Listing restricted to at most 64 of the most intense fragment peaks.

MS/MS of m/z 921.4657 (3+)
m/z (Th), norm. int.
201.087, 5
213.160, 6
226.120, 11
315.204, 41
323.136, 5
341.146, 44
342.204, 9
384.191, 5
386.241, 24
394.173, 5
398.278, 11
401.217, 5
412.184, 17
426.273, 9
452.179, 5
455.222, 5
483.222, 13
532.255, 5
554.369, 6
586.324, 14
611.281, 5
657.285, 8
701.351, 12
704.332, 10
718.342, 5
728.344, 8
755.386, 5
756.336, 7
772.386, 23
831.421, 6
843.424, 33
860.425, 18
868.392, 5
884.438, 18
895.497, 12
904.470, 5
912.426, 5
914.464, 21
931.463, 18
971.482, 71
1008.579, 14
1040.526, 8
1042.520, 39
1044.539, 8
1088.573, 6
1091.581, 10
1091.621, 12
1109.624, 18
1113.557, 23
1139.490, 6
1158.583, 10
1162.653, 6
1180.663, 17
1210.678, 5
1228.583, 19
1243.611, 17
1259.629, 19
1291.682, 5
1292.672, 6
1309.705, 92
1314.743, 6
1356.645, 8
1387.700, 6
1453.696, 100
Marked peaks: internal AE at 201.087, internal PGA at 226.120, y(3) at 315.204, internal PGAD at 341.146, y(4) at 386.241, a(5) at 398.278, internal PGADA at 412.184, b(5) at 426.273, internal PGADAA at 483.222, b(6) at 554.369, y(6) at 586.324, y(7) at 701.351, y(17)-H2O 2+ at 718.342, y(8) at 772.386, y(9) at 843.424, b(9) at 895.497, y(10) at 914.464, y(11) at 971.482, b(10) at 1008.579, y(12) at 1042.520, b(11)-H2O at 1091.621, b(11) at 1109.624, y(13) at 1113.557, b(12)-H2O at 1162.653, b(12) at 1180.663, y(14) at 1228.583, b(13)-NH3 at 1292.672, b(13) at 1309.705, y(16) at 1356.645, y(17) at 1453.696
Sequences that fit: {"LGVGVKPEDLTAEPGADAAGAAADAEAPAK": 0.99}
Mods: none
Theoretical neutral mass: 2761.3770 Da
Intensity explained: 72%
Measured neutral mass: 2761.375 Da

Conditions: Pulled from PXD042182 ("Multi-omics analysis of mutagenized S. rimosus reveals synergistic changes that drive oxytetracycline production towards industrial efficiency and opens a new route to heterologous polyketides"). In terms of species, the sample is from Streptomyces rimosus subsp. rimosus. Digest: trypsin. Data acquired on Q Exactive HF. Processing: isotope clusters collapsed and converted to charge 1; other peaks left as measured.